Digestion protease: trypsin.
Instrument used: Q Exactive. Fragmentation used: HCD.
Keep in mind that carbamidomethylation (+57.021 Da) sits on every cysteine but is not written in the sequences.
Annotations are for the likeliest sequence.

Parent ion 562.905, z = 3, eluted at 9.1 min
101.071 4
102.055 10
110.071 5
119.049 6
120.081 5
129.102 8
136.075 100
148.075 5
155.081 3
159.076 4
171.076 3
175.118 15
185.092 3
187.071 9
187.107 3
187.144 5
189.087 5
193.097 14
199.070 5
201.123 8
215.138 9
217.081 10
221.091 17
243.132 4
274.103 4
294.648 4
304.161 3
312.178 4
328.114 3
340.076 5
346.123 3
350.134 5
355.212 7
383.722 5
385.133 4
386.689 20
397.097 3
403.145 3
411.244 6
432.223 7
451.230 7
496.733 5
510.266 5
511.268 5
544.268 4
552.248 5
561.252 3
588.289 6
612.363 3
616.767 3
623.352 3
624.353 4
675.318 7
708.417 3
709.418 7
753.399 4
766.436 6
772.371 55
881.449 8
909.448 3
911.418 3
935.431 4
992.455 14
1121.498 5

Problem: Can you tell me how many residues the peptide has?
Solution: Peptide length = 14 residues.

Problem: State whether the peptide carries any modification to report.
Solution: Modifications to report: none.

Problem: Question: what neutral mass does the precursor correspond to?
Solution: First m/z − 1.00728, then × 3: 1685.693 Da.

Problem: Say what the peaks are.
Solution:
175.118 y1 +R
304.161 y2 +E
451.230 y3 +F
588.289 y4 +H
294.648 y4++
675.318 y5 +S
772.371 y6 +P
386.689 y6++
935.431 y7 +Y
992.455 y8 +G
496.733 y8++
1121.498 y9 +E
561.252 y9++
221.091 b2 +YG
350.134 b3 +E
552.248 y9-H2O++
616.767 y10-H2O++
193.097 a2
159.076 int. GE-CO
185.092 int. PS
187.071 int. GE
189.087 int. ES-CO
199.070 int. ES-H2O
217.081 int. ES
274.103 int. GES
328.114 int. ESE-H2O
346.123 int. ESE
403.145 int. GESE
102.055 imm E
110.071 imm H
120.081 imm F
136.075 imm Y

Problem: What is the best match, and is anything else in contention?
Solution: YGESEEGYPSHFER
Confidence in the match: 0.99

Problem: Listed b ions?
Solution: b2 and b3.

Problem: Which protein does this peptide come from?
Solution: SCP domain-containing protein (DDB_G0292288, Q54DG5, Dictyostelium discoideum), residues 25 to 38.